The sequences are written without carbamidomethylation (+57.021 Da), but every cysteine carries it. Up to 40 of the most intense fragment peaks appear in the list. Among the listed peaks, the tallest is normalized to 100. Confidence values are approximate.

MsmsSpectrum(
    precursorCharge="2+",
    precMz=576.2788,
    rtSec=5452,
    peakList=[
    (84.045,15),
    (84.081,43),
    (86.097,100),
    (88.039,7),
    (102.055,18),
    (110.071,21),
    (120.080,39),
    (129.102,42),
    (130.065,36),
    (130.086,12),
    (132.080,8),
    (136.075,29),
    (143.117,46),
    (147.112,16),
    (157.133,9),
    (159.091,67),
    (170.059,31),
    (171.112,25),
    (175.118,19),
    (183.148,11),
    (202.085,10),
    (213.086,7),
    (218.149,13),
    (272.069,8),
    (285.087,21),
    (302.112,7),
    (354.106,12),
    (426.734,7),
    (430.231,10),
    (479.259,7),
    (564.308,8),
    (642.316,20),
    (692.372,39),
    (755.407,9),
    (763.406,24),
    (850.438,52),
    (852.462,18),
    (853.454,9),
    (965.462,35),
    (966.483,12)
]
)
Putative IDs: {"WDSAGAELFR": "near certain"}
Modified residues: none
Intensity explained: 47%
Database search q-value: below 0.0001
Order not shown by the fragments: G5-A6, E7-F9
Labelled peaks:
- 84.045: immonium E-H2O
- 86.097: immonium L/I
- 88.039: immonium D
- 102.055: immonium E
- 120.080: immonium F
- 159.091: immonium W
- 175.118: y1
- 302.112: b2
- 564.308: y4
- 692.372: y6
- 763.406: y7
- 850.438: y8
- 965.462: y9

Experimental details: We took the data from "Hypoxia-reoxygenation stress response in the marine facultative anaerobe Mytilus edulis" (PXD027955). The origin of the sample is Mytilus edulis. The study tests how isolated mitochondria of the blue mussel respond to acute hypoxia-reoxygenation stress (10 min anoxia then 15 min reoxygenation) compared with normoxic controls. Enriched mitochondrial phosphoproteins were analysed by label-free LC-MS/MS in five biological replicates per condition. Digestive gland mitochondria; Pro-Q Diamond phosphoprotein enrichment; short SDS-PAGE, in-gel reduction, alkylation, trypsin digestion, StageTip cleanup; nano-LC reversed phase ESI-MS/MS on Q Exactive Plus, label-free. Recorded for this sample: material: digestive gland mitochondria; extract: phosphoprotein enrichment; treatment: hypoxia-reoxygenation (10 min anoxia, 15 min reoxygenation). Digestion: trypsin.